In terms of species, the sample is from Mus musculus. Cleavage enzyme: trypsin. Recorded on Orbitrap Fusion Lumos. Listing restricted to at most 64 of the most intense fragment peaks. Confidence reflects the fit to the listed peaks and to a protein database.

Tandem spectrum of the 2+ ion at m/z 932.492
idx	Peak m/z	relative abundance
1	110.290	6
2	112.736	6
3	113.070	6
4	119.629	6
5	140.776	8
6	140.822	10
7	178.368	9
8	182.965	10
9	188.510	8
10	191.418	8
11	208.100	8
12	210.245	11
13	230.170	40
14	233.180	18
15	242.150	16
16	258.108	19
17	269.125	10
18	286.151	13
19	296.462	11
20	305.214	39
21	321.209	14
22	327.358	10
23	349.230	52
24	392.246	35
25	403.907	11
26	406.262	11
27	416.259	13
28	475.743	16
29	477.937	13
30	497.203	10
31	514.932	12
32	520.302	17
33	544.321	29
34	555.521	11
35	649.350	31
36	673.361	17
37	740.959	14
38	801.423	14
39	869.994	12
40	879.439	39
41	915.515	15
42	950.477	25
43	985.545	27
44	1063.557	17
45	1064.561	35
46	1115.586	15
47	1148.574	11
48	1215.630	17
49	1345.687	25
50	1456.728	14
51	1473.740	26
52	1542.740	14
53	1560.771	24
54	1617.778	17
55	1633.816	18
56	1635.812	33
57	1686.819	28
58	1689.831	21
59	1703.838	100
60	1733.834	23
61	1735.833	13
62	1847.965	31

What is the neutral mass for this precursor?
It comes to 1862.969 Da, via (m/z − 1.00728) × 2.

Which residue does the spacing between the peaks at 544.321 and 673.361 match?
Gap: 129.040 | Match: glutamate (E) | Residue mass: 129.043

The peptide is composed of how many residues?
Residues: 13.

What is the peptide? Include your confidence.
(+304.21)-SQETEALQEQLQR, 0.99

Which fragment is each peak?
416.26 y3 +LQR, 544.32 y4 +Q, 673.36 y5 +E, 801.42 y6 +Q, 985.55 y8 +AL, 1215.63 y10 +TE, 392.25 b1 +(+304.21)-S, 520.30 b2 +Q, 649.35 b3 +E, 879.44 b5 +TE, 950.48 b6 +A, 1063.56 b7 +L, 286.15 y2-NH3, 305.21 cleaved tag

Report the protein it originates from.
Rab-interacting lysosomal protein (Rilp, Q5ND29), residues 137 to 149.

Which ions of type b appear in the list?
b1, b2, b3, b5, b6 and b7.